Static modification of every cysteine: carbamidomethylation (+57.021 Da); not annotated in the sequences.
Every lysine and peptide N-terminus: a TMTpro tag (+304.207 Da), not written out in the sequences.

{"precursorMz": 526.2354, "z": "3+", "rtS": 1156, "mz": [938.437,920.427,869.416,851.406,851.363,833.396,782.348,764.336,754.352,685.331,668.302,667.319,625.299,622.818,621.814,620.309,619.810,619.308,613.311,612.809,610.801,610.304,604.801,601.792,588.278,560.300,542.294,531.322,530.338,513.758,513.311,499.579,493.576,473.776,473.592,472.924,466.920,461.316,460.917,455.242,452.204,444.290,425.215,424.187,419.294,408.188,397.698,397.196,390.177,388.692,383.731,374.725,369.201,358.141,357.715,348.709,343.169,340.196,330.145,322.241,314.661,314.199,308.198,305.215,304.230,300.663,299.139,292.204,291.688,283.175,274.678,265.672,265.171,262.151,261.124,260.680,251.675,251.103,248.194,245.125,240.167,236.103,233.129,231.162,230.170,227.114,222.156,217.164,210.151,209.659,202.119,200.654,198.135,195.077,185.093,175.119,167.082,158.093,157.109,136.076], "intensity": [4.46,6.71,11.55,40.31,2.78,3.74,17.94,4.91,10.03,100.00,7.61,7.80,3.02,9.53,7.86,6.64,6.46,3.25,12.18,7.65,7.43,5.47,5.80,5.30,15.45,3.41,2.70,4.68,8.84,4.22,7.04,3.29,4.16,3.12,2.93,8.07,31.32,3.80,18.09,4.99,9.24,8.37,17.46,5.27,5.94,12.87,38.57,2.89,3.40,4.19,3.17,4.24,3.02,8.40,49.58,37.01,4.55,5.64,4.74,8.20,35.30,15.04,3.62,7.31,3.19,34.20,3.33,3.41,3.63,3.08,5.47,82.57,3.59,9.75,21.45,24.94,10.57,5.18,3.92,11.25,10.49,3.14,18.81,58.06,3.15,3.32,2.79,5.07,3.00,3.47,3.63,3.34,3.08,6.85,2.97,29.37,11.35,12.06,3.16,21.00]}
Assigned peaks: 175.119: y1, 262.151: y2, 425.215: y3, 588.278: y4, 685.331: y5, 343.169: y5^2, 461.316: b1, 231.162: b1^2, 314.661: b2^2, 157.109: y1-18, 158.093: y1-17, 245.125: y2-17, 408.188: y3-17, 667.319: y5-18, 668.302: y5-17, 754.352: y6-98, 851.406: y7-98, 530.338: b2-98, 610.304: b2-18, 265.672: b2-98^2, 314.199: b3-98^2, 397.698: b4-98^2, 493.576: precursor-98^3, 233.129: internal-PY-28, 251.103: internal-YS, 261.124: internal-PY, 424.187: internal-PYY, 136.076: immonium Y, 305.215: whole tag
Proposed peptide: RS[+79.9663]PS[+79.9663]PYYSR, 99%
Chemical formula: C57[13C]7H100N16[15N]2O24P2
Monoisotopic mass: 1575.6809 Da
Measured neutral mass: 1575.684 Da

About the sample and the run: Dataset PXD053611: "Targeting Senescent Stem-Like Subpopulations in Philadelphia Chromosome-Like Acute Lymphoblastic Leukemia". Sample: Mus musculus. Recorded for this sample: run type: fraction series; material: leukemia cells from xenograft; health: CRLF2-rearranged Ph-like B-cell acute lymphoblastic leukemia; treatment: ruxolitinib in vivo; extract: TiO2 phosphopeptide enrichment; mixed channels: ruxolitinib 0, 3, 7, 28, 56 days in two xenograft models; fraction: 4. For digestion, trypsin was used. Fragmentation by HCD; spectra measured on Q Exactive HF.